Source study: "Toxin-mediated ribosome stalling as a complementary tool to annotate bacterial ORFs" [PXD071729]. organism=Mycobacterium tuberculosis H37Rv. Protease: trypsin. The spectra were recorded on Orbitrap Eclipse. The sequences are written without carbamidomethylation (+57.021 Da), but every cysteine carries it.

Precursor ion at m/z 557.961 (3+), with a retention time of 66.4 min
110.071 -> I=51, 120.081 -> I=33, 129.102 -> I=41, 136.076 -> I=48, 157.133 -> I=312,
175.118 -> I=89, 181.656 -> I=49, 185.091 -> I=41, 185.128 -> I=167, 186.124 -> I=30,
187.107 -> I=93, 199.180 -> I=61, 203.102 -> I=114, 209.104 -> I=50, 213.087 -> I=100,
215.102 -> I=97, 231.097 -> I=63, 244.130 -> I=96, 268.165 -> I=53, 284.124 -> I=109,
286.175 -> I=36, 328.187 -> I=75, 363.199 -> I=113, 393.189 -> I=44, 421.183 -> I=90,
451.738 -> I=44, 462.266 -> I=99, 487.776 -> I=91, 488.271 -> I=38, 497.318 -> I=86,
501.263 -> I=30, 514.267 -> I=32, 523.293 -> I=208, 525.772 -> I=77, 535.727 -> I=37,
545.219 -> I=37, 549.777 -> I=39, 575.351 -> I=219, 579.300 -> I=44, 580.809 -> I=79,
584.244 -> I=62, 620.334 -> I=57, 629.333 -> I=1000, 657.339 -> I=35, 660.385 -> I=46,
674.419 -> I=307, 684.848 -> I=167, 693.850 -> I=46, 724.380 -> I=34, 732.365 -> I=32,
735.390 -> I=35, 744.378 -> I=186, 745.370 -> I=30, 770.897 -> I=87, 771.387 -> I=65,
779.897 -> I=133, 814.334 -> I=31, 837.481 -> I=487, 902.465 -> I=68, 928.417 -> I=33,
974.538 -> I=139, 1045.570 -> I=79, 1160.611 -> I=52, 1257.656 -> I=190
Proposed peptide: LATEPDAHYVLVSTR (99%)
Modifications: none | Theoretical neutral mass: 1670.8628 Da | Bonds covered: 13 of 14 | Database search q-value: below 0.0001 | Protein match: CysO-cysteine peptidase (mec, P9WHS1) | Position in protein: 104-118 | Residues the ladder does not order: S13-T14
Fragment matches:
* 110.07 = imm(H)
* 136.08 = imm(Y)
* 157.13 = a2
* 175.12 = y1
* 185.09 = internal-PD-CO
* 185.13 = b2
* 187.11 = internal-VS
* 203.10 = internal-TE-CO
* 209.10 = internal-AH
* 213.09 = internal-PD
* 231.10 = internal-TE
* 268.17 = b3-H2O
* 284.12 = internal-PDA
* 286.18 = b3
* 363.20 = y3
* 421.18 = internal-PDAH
* 462.27 = y4
* 487.78 = y8^2
* 523.29 = y9^2
* 575.35 = y5
* 580.81 = y10^2
* 584.24 = internal-PDAHY
* 620.33 = y11-H2O^2
* 629.33 = y11^2
* 674.42 = y6
* 684.85 = y12-H2O^2
* 693.85 = y12^2
* 744.38 = y13^2
* 770.90 = y14-H2O^2
* 771.39 = y14-NH3^2
* 779.90 = y14^2
* 837.48 = y7
* 974.54 = y8
* 1045.57 = y9
* 1160.61 = y10
* 1257.66 = y11